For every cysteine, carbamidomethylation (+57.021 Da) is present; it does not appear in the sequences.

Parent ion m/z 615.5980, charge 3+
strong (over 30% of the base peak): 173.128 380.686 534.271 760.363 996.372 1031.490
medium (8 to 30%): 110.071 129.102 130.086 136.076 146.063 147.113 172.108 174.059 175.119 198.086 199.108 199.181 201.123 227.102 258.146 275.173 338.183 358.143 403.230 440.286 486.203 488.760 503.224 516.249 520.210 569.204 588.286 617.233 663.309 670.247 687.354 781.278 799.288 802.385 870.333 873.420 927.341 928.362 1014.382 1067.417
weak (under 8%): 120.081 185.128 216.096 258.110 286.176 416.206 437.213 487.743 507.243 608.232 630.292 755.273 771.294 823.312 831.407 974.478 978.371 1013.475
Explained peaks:
* 147.11 = y1+ +K
* 275.17 = y2+ +Q
* 403.23 = y4+ +GA
* 534.27 = y5+ +M
* 663.31 = y6+ +E
* 760.36 = y7+ +P
* 380.69 = y7++
* 831.41 = y8+ +A
* 416.21 = y8++
* 174.06 = b1+ +[+42.0106]-M
* 569.20 = b4+ +EEH
* 670.25 = b5+ +T
* 799.29 = b6+ +E
* 870.33 = b7+ +A
* 927.34 = b8+ +G
* 1014.38 = b9+ +S
* 129.10 = y1-H2O+
* 130.09 = y1-NH3+
* 258.15 = y2-NH3+
* 630.29 = y13-NH3++
* 781.28 = b6-H2O+
* 996.37 = b9-H2O+
* 1067.42 = b10-H2O+
* 146.06 = a1+
* 771.29 = a6+
* 198.09 = int AGS-H2O
* 199.11 = int PE-CO
* 216.10 = int AGS
* 227.10 = int PE
* 258.11 = int EAG
* 358.14 = int PEM
* 486.20 = int PEMGA
* 110.07 = immonium H
Candidate sequences:
1. [+42.0106]-MEEHTEAGSAPEMGAQK (very strong)
Elemental formula: C74H117N21O30S2; Error: +0.3 ppm; Intensity explained: 62%; Bonds covered: 13 of 16; Source protein: Sodium/glucose cotransporter 2 (SLC5A2, P31639)

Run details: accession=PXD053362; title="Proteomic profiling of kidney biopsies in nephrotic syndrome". Organism of origin: Homo sapiens. Experimental condition: material: laser-microdissected kidney biopsy tissue (FFPE); clinical group: idiopathic nephrotic syndrome. The peptides come from proteins digested with trypsin. Instrument: Orbitrap Exploris 480 (fragmentation by HCD).